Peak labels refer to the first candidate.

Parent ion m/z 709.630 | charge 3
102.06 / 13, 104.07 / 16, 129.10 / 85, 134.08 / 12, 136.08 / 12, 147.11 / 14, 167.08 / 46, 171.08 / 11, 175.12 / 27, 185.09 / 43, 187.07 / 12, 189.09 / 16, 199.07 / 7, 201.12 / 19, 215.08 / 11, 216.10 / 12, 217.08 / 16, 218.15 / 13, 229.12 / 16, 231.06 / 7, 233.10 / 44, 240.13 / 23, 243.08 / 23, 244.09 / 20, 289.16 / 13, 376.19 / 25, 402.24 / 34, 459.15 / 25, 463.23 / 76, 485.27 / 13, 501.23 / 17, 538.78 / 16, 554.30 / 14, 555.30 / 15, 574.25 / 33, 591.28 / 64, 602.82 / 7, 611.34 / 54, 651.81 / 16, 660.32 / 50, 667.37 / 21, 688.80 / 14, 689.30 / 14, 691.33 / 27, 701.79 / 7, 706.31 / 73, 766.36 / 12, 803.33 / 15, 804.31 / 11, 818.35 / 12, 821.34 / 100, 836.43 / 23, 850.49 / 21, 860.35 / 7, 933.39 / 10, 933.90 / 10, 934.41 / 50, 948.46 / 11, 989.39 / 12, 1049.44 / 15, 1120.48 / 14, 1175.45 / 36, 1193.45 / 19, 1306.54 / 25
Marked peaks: 175.12 -> y1, 289.16 -> y2, 376.19 -> y3, 463.23 -> y4, 591.28 -> y5, 706.31 -> y6, 934.41 -> y8, 1049.44 -> y9, 1120.48 -> y10, 933.90 -> y17++, 821.34 -> b7, 1193.45 -> b11, 1306.54 -> b12, 574.25 -> y5-NH3, 243.08 -> b2-H2O, 459.15 -> b4-H2O, 803.33 -> b7-H2O, 804.31 -> b7-NH3, 860.35 -> b8-H2O, 989.39 -> b9-H2O, 1175.45 -> b11-H2O, 102.06 -> a1, 233.10 -> a2, 171.08 -> internal TS-H2O, 187.07 -> internal GE, 189.09 -> internal TS, 199.07 -> internal DT-H2O, 201.12 -> internal DL-CO, 216.10 -> internal QS, 217.08 -> internal DT, 229.12 -> internal DL, 231.06 -> internal DD, 244.09 -> internal DQ
Interpretation: EMDTSEKGEADLDDQSSNR
Match probability: 99%
Monoisotopic mass: 2125.8706 Da; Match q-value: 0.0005; Measured neutral mass: 2125.868 Da; Residues the ladder does not order: E1-M2, D3-K7, G8-E9

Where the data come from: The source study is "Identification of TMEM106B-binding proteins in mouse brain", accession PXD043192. The sample under study is from Mus musculus. Sample details: material: brain; extract: anti-TMEM106B immunoprecipitate. Proteolysis was carried out with trypsin. What were the spectra measured on? Q Exactive.